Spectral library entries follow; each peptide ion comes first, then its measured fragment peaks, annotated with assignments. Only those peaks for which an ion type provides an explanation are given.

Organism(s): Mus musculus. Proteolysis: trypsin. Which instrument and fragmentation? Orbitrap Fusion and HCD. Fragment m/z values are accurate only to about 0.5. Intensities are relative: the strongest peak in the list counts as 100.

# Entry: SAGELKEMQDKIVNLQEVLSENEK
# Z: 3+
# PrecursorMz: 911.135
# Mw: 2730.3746
mz  Abundance  annotation
129.14  50  y1-H2O
159.07  28  b2
327.18  51  b4-H2O
345.19  32  b4
458.30  22  b5
606.31  53  y5
609.49  26  b11 2+
666.02  88  b12 2+
701.47  26  y12 2+ or y6-H2O
715.50  100  b13 2+ or b7
719.44  49  y6
772.52  33  b14 2+
818.52  47  y7
829.08  45  b15 2+
947.49  62  y8
1007.12  34  b18 2+
1073.72  43  y18 2+
1075.56  78  y9
1076.61  35  y9 M+1
1089.56  33  b10
1090.64  24  b10 M+1
1137.77  40  y19 2+
1188.58  30  y10
1302.71  64  y11
1303.70  26  y11 M+1
1401.77  30  y12
//
Reliability: confident, 99%

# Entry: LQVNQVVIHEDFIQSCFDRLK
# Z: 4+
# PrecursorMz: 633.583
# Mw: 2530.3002
mz  Abundance  annotation
129.15  29  y1-H2O
214.11  21  a2
225.15  36  b2-NH3
242.20  100  b2
416.41  19  y3
498.93  27  y8 2+
781.41  38  y6
819.63  69  y13 2+
868.44  86  y7
869.44  41  y7 M+1
875.88  36  y14 2+ or b15 2+
925.69  80  y15 2+
975.27  65  y16 2+
996.50  47  y8
997.51  29  y8 M+1
1096.33  33  y18 2+
//
Reliability: confident, 99%